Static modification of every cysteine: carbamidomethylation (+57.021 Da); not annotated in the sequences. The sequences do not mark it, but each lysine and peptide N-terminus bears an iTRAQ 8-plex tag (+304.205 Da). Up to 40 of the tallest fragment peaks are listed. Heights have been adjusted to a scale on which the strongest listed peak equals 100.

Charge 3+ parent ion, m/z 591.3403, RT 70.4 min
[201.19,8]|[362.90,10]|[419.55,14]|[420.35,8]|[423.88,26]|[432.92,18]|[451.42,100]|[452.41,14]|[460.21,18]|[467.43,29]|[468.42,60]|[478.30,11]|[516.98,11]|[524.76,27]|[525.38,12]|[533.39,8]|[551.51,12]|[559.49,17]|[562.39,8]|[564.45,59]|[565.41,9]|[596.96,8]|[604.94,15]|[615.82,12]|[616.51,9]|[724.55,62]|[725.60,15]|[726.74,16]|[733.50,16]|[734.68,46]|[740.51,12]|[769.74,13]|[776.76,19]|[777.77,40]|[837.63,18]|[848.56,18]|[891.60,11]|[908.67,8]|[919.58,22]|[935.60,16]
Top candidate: M[+15.9949]VWTPLCLK
Probability: 0.99
Modified residues: oxidation on M1; Theoretical neutral mass: 1770.9986 Da; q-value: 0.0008; Observed mass: 1770.999 Da; Stretches of unproven order: M1-V2, W3-P5
Interpreted peaks:
- 451.42: y(1)
- 724.55: y(3)
- 564.45: y(2)
- 524.76: b(6) 2+
- 837.63: y(4)
- 935.60: b(5)
- 725.60: y(3) 13C
- 604.94: b(7) 2+
- 419.55: y(4) 2+
- 551.51: b(2)
- 362.90: y(3) 2+
- 565.41: y(2) 13C
- 533.39: b(2)-H2O

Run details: The specimen is from Rattus rattus. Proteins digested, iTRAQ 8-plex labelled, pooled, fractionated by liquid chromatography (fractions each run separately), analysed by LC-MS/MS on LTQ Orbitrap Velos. Conditions of this sample: material: INS-1E insulinoma cells; strain: INS-1E. Digest: trypsin. Instrument used: LTQ Orbitrap Velos. Fragmentation used: CID. Fragment m/z values are accurate only to about 0.5.